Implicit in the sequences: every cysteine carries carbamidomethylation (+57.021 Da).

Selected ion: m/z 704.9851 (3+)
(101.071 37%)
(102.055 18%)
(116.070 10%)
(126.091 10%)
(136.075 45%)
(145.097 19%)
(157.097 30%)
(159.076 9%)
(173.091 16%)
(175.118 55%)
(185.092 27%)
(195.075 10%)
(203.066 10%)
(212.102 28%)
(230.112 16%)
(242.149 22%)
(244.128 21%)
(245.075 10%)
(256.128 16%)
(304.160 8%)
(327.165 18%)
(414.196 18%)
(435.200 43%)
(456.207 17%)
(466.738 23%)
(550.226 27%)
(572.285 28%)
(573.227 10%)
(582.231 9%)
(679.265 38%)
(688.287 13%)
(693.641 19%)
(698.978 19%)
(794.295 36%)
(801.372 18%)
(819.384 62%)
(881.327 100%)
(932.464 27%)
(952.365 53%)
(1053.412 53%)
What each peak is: 881.327: y7+, 819.384: b8+, 175.118: y1+, 952.365: y8+, 1053.412: y9+, 136.075: imm(Y), 435.200: y3+, 679.265: y5+, 101.071: imm(Q), 794.295: y6+, 157.097: a2+, 212.102: int QT-H2O, 932.464: b9+, 185.092: b2+, 550.226: y4+, 242.149: int LQ, 145.097: int TA-CO, 698.978: p-H2O+++, 102.055: imm(E), 327.165: int PTGA, 414.196: b5+, 801.372: b8-H2O+, 456.207: int PTGAE, 230.112: int QT, 256.128: int PTG, 173.091: int TA, 688.287: b7-H2O+, 203.066: int SD, 245.075: int DE, 159.076: int TG, 582.231: y10-H2O++, 304.160: y2+
Sequence: SPTGAEYLLQTASDEDMER
Confidence: near certain, 99%
Other contenders: none found
Formula: C87H137N23O36S; Theoretical neutral mass: 2111.9317 Da; Precursor error: +0.8 ppm; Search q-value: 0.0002; Observed mass: 2111.933 Da; Order taken from the database: S1-P2, T3-A5, E6-L8

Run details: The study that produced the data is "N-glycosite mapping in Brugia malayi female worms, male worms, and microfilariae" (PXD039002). Origin (species): Brugia malayi. Recorded for this sample: material: whole worms; time: adult female; treatment: PNGase F deglycosylation in 18O water; extract: total tryptic peptides (no enrichment). Protease for the digest: trypsin. Fragmentation was carried out by HCD, with Q Exactive as the instrument.